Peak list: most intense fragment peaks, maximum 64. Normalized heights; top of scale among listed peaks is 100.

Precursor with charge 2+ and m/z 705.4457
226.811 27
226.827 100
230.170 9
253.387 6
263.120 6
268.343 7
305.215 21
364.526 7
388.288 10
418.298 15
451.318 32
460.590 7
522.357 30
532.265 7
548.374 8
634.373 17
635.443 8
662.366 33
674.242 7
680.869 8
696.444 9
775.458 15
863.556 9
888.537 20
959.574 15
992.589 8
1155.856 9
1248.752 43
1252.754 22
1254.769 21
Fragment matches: {"tag ion": 305.215, "b1": 418.298, "y1": 451.318, "y2": 522.357, "a3": 634.373, "y3": 635.443, "b3": 662.366, "precursor-18^2": 696.444, "b4": 775.458, "y5": 863.556, "b5": 888.537, "b6": 959.574, "y6": 992.589}
Top candidate: [+304.2071]-LEDLLAK[+304.2071]
Match probability: 0.98
Runners-up: -
Molecular formula: C52[13C]14H114N10[15N]4O18; Calculated monoisotopic mass: 1408.8787 Da; Share of listed intensity explained: 43%; Cleavages seen: 6 of 6; Protein match: Activator of Hsp90 ATPase homologue 1/2-like C-terminal domain-containing protein (Bd3667, Q6MH87); Protein positions: 310-316; Protein's organism: Bdellovibrio bacteriovorus; Order not fixed by the main ion series: none

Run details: Material from Bdellovibrio bacteriovorus HD100 was analysed. Recorded for this sample: strain: HD100 and K-12 MG1655; material: cell pellet; genotype: wild type; medium: Ca/HEPES buffer. Enzyme used for proteolysis: trypsin. The instrument used was Orbitrap Fusion Lumos.